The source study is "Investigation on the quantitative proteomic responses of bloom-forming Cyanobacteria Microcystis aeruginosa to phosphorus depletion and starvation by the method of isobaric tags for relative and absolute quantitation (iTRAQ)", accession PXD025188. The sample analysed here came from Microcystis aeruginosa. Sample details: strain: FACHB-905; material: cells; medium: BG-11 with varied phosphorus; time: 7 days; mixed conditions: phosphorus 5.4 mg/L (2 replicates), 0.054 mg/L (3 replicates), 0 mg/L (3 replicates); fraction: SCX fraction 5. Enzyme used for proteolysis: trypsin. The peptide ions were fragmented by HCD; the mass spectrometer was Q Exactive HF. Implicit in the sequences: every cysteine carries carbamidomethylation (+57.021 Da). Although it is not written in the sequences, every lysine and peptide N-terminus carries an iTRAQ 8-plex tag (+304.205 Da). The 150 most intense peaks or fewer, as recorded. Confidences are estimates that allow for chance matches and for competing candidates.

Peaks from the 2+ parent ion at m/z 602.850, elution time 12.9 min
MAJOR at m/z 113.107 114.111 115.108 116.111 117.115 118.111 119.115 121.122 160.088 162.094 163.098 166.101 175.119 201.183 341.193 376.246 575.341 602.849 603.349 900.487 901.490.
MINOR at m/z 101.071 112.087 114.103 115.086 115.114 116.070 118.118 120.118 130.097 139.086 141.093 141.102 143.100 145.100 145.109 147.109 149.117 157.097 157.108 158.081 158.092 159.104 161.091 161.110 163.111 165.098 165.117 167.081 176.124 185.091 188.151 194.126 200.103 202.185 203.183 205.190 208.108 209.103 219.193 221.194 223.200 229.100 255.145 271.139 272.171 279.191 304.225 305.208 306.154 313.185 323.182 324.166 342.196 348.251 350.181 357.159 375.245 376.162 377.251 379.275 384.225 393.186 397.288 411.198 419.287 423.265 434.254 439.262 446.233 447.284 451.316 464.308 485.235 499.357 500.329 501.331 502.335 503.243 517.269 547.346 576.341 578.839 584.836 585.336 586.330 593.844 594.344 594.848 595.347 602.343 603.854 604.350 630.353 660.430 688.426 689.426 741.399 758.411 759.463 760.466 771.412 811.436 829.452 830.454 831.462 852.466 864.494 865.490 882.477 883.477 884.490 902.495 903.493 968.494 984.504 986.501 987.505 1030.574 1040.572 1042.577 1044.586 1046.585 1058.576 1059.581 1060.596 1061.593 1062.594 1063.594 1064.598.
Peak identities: y1 +R = 175.12 | y2 +P = 272.17 | y4 +SS = 446.23 | y5 +A = 517.27 | y6 +I = 630.35 | y7 +Q = 758.41 | y8 +A = 829.45 | b1 +A = 376.25 | b2 +A = 447.28 | b3 +Q = 575.34 | b4 +I = 688.43 | b5 +A = 759.46 | b8 +SSP = 1030.57 | y1-H2O = 157.11 | y1-NH3 = 158.09 | y2-NH3 = 255.15 | y3-H2O = 341.19 | y8-H2O = 811.44 | a1 = 348.25 | a2 = 419.29 | a3 = 547.35 | a4 = 660.43 | precursor-H2O^2+ = 593.84 | precursor^2+ = 602.85 | internal AQI = 313.19 | internal AQIA = 384.23 | Q immonium = 101.07 | R-NH3 immonium = 112.09 | reporter = 113.11 | reporter = 114.10 | reporter = 114.11 | reporter = 115.11 | reporter = 115.11 | reporter = 116.11 | reporter = 117.12 | reporter = 118.11 | reporter = 118.12 | reporter = 119.12 | reporter = 120.12 | reporter = 121.12 | y1 isotope = 176.12 | y3-H2O isotope = 342.20 | b1 isotope = 377.25 | b3 isotope = 576.34 | precursor-H2O^2+ isotope = 594.34 | precursor-H2O^2+ 2nd isotope = 594.85 | precursor-H2O^2+ 3rd isotope = 595.35 | precursor^2+ isotope = 603.35 | precursor^2+ 2nd isotope = 603.85 | precursor^2+ 3rd isotope = 604.35 | b4 isotope = 689.43 | b5 isotope = 760.47 | y8 isotope = 830.45 | y8 2nd isotope = 831.46
Assignment: AAQIASSPR
Match probability: 99%
Not ruled out: none
PTMs: only the fixed ones
Molecular formula: C44[13C]7H89N16[15N]O16
Bond coverage: 7 of 8
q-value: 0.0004
Protein match: Photosystem I iron-sulfur center (psaC, B0JJ37)
Measured neutral mass: 1203.685 Da
Order not fixed by the main ion series: none